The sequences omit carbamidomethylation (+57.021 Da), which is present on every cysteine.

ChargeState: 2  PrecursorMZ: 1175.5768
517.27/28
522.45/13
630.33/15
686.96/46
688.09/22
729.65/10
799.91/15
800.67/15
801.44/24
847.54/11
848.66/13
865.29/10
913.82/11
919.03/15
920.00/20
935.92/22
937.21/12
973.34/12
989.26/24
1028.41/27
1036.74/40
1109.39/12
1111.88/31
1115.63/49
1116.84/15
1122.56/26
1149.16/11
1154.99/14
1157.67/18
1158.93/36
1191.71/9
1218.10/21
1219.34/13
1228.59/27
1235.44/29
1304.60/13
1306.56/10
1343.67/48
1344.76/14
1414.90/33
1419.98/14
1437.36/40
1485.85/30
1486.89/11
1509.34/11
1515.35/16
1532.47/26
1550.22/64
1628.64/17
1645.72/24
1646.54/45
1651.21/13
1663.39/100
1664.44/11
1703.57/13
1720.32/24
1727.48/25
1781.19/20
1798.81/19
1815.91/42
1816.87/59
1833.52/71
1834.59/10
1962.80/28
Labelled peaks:
m/z 517.27: y4
m/z 630.33: y5 +I
m/z 686.96: y6 +G
m/z 1028.41: y9 +DIL
m/z 1115.63: y10 +S
m/z 1228.59: y11 +L
m/z 1343.67: y12 +D
m/z 1414.90: y13 +A
m/z 1485.85: y14 +A
m/z 1036.74: y19^2
m/z 865.29: b7
m/z 1122.56: b10 +AAD
m/z 1235.44: b11 +L
m/z 1437.36: b13 +SD
m/z 1833.52: b17
m/z 1962.80: b18 +E
m/z 989.26: b9-H2O
m/z 1304.60: b12-H2O
m/z 1532.47: b14-H2O
m/z 1645.72: b15-H2O
m/z 1646.54: b15-NH3
m/z 1703.57: b16-NH3
m/z 688.09: y6+i
m/z 1344.76: y12+i
m/z 1486.89: y14+i
m/z 1834.59: b17+i
Peptide matches:
1. MFNETNQAADLSDILGIENVR: 0.99
PTMs: none
Theoretical neutral mass: 2349.1271 Da
Mass error: +5.1 ppm
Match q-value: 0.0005
Protein: asparagine synthase (glutamine-hydrolyzing) (C8U37_106129, A0A2T5IMF6)
Residues: 292-312

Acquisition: organism=Trichococcus patagoniensis. Experimental condition: strain: DSM 18806T; material: cells; treatment: growth at 30 °C; extract: French press lysate, in-gel tryptic digest; fraction: gel slice a. The peptides come from proteins digested with trypsin. These are CID spectra acquired on LTQ Orbitrap. Expect fragment mass errors of up to 0.5 m/z.